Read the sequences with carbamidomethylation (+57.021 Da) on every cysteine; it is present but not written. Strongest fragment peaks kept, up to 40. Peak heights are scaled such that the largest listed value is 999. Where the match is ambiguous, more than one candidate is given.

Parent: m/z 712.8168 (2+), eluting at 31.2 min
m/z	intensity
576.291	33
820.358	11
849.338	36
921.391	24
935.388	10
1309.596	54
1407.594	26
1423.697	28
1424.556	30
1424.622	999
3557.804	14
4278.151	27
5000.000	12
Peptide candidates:
1. DAFRDEDNTWR	90%
Mods: none; Formula: C60H85N19O22; Matched intensity: 88%; Backbone bonds with an ion: 4 of 10; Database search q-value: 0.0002
Peaks accounted for:
576.291	33	y4
820.358	11	y6
849.338	36	b7
921.391	24	?
935.388	10	y7
1309.596	54	y10
1407.594	26	?
1423.697	28	?
1424.556	30	?
1424.622	999	p
3557.804	14	?
4278.151	27	?
5000.000	12	?

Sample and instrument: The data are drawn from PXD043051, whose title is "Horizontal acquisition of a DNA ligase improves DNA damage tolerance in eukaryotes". Taxon: Adineta vaga. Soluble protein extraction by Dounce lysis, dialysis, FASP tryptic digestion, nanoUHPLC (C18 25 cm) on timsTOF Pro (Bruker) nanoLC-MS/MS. Proteolysis was carried out with trypsin. Instrument | timsTOF Pro.